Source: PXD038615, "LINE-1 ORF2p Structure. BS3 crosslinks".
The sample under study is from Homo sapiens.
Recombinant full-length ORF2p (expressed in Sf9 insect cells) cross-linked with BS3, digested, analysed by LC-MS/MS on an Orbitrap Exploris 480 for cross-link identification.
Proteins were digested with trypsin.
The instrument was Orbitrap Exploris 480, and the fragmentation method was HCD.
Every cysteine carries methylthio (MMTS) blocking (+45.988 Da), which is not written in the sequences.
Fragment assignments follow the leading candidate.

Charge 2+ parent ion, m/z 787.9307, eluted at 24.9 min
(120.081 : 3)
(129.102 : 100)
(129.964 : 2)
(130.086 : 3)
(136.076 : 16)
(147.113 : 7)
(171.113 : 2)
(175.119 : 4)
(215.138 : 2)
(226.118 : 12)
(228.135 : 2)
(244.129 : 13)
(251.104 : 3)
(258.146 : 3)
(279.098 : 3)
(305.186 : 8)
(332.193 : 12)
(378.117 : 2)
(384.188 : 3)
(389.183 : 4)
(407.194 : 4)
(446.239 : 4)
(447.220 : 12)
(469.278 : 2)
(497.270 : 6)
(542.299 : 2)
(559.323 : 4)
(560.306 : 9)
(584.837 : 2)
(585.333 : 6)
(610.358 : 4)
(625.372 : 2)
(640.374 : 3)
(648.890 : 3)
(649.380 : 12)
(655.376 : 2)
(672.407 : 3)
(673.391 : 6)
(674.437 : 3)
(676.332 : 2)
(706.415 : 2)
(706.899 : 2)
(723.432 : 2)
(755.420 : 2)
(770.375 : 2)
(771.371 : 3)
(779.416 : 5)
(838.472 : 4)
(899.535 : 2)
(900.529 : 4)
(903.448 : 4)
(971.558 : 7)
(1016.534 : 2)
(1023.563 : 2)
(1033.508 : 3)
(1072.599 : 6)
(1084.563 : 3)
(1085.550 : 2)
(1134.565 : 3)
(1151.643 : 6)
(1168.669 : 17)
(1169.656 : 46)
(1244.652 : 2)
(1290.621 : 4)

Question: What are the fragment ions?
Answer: y1 +K (147.113); y3 +GQ (332.193); y4 +N (446.239); y5 +L (559.323); y6 +I (672.407); y8 +NI (899.535); y11 +PTA (1168.669); y11++ (584.837); y12++ +K (648.890); b2 +YD (279.098); b3 +K (407.194); b6 +PTA (676.332); b8 +NI (903.448); b9 +I (1016.534); y1-H2O (129.102); y1-NH3 (130.086); y2-NH3 (258.146); y5-NH3 (542.299); y6-NH3 (655.376); y11-NH3 (1151.643); y12-NH3++ (640.374); b3-H2O (389.183); a2 (251.104); p-NH3++ (779.416); int(PTAN) (384.188); int(PTANI) (497.270); int(PTANII) (610.358); Imm-Y (136.076)

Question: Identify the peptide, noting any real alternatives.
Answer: YDKPTANIILNGQK
Certainty: high

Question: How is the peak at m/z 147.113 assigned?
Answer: That peak, m/z 147.113, is y1: the last residue (K), charge 1+.

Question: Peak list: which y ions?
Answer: y1, y3, y4, y5, y6, y8, y11 and y12.

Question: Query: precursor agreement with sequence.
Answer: With a calculated m/z of 787.9305, the error comes to +0.3 ppm.

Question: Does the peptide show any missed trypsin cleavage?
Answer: No site was missed.